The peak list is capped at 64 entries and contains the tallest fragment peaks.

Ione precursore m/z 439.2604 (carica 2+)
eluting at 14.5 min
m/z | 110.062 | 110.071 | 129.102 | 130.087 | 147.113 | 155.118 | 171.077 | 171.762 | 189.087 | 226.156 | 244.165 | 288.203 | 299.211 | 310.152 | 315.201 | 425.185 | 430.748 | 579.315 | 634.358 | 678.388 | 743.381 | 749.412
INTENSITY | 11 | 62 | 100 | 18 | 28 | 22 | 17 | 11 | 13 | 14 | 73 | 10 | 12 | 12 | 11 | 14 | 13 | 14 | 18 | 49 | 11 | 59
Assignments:
147.113  y1 +K
244.165  y2 +P
315.201  y3 +A
579.315  y5 +TY
678.388  y6 +V
749.412  y7 +A
299.211  b3 +KAV
634.358  b6 +TYA
129.102  y1-H2O
130.087  y1-NH3
226.156  y2-H2O
430.748  precursor-NH3^2+
Proposed peptide: KAVTYAPK
Est. probability: 99%
Mods: none | Elemental formula: C41H68N10O11 | Error: -0.7 ppm | Cleavages seen: 6 of 7 | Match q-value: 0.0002 | Protein match: Uncharacterized protein (RvY_08641-1, A0A1D1VB77) | Protein positions: 169-176 | Precursor neutral mass: 876.506 Da

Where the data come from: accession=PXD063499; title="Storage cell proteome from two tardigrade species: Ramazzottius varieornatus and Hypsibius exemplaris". The study's record names Ramazzottius varieornatus and Hypsibius exemplaris. Conditions of this sample: material: storage cells; treatment: starved 48 h. Cleaved with trypsin. The peptide ions were fragmented by HCD; the mass spectrometer was Orbitrap Exploris 480.